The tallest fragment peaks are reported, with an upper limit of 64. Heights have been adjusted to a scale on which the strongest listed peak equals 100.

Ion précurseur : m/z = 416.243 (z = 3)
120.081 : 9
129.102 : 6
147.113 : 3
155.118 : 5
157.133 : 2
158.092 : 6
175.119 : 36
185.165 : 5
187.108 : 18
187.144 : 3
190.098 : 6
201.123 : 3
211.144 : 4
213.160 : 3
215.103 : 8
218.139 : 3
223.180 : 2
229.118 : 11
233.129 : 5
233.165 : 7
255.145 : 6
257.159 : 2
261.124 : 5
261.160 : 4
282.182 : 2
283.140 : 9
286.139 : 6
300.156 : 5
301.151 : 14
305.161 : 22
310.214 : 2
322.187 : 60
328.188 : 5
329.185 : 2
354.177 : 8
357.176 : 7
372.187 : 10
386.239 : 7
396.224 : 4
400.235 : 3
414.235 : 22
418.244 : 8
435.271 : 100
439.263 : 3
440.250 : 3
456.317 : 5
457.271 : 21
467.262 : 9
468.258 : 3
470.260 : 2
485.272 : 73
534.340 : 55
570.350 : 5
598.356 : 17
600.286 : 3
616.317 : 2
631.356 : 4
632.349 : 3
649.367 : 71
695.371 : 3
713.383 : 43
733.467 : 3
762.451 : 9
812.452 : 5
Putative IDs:
1) KGDLALDVLFR, probability 99%
Molecular formula: C57H95N15O16
Theoretical neutral mass: 1245.7081 Da
Explained intensity: 84%
Cleavages seen: 8 of 10
Neutral mass: 1245.707 Da
Labelled peaks:
120.081 : 9 <imm. F>
129.102 : 6 <n/a>
147.113 : 3 <n/a>
155.118 : 5 <n/a>
157.133 : 2 <n/a>
158.092 : 6 <y1-NH3>
175.119 : 36 <y1>
185.165 : 5 <int. VL-CO>
187.108 : 18 <int. DV-CO>
187.144 : 3 <n/a>
190.098 : 6 <n/a>
201.123 : 3 <int. DL-CO>
211.144 : 4 <n/a>
213.160 : 3 <int. VL>
215.103 : 8 <int. DV>
218.139 : 3 <y3(2+)>
223.180 : 2 <n/a>
229.118 : 11 <int. DL>
233.129 : 5 <n/a>
233.165 : 7 <int. LF-CO>
255.145 : 6 <n/a>
257.159 : 2 <n/a>
261.124 : 5 <n/a>
261.160 : 4 <int. LF>
282.182 : 2 <n/a>
283.140 : 9 <b3-H2O>
286.139 : 6 <int. GDL>
300.156 : 5 <int. DLA>
301.151 : 14 <b3>
305.161 : 22 <y2-NH3>
310.214 : 2 <n/a>
322.187 : 60 <y2>
328.188 : 5 <int. LDV>
329.185 : 2 <n/a>
354.177 : 8 <n/a>
357.176 : 7 <int. GDLA>
372.187 : 10 <n/a>
386.239 : 7 <a4>
396.224 : 4 <b4-H2O>
400.235 : 3 <n/a>
414.235 : 22 <b4>
418.244 : 8 <y3-NH3>
435.271 : 100 <y3>
439.263 : 3 <n/a>
440.250 : 3 <n/a>
456.317 : 5 <n/a>
457.271 : 21 <n/a>
467.262 : 9 <b5-H2O>
468.258 : 3 <n/a>
470.260 : 2 <n/a>
485.272 : 73 <b5>
534.340 : 55 <y4>
570.350 : 5 <n/a>
598.356 : 17 <b6>
600.286 : 3 <n/a>
616.317 : 2 <n/a>
631.356 : 4 <y5-H2O>
632.349 : 3 <n/a>
649.367 : 71 <y5>
695.371 : 3 <b7-H2O>
713.383 : 43 <b7>
733.467 : 3 <n/a>
762.451 : 9 <y6>
812.452 : 5 <b8>

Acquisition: Sample conditions: run type: standard. Frag. method: HCD. Source: synthetic peptides.